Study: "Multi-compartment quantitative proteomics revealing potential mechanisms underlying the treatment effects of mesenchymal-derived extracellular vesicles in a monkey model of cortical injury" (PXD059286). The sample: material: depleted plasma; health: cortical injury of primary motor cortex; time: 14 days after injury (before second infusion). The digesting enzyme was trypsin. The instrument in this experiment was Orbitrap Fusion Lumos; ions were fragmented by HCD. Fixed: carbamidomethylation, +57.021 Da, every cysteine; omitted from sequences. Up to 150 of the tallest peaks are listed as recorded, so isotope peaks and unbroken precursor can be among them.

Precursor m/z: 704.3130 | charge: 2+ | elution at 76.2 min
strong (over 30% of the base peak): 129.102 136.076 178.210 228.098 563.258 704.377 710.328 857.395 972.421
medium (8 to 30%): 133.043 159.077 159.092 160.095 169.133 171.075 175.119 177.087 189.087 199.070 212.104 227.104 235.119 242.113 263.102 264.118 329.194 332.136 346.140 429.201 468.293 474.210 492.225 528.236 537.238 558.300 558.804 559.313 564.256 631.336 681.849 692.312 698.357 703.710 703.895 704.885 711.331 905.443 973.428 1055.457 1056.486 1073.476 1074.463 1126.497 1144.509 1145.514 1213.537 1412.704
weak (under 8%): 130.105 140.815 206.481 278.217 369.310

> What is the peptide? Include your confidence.
HPDAAAFFDTASTG, probability 0.99

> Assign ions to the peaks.
- y2+, 177.087
- y3+, 264.118
- b2+, 235.119
- b5+, 492.225
- b6+, 563.258
- b7+, 710.328
- b8+, 857.395
- b8++, 429.201
- b9+, 972.421
- b10+, 1073.476
- b10++, 537.238
- b11+, 1144.509
- y2-H2O+, 159.077
- b3-H2O+, 332.136
- b5-H2O+, 474.210
- b7-H2O+, 692.312
- b10-H2O+, 1055.457
- b10-H2O++, 528.236
- b11-H2O+, 1126.497
- b12-H2O+, 1213.537
- int(ST-H2O), 171.075
- int(ST), 189.087
- int(FD), 263.102
- b6+ isotope, 564.256
- b7+ isotope, 711.331
- b9+ isotope, 973.428
- b11+ isotope, 1145.514

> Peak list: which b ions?
b2, b5, b6, b7, b8, b9, b10 and b11.

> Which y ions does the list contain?
y2 and y3.

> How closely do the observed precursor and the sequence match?
Calc. m/z 704.3124, error +0.8 ppm.

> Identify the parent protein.
Fibrinogen alpha chain (EGK_16176, G7MS63), residues 493 to 506 (other genes whose proteins hold it: 2).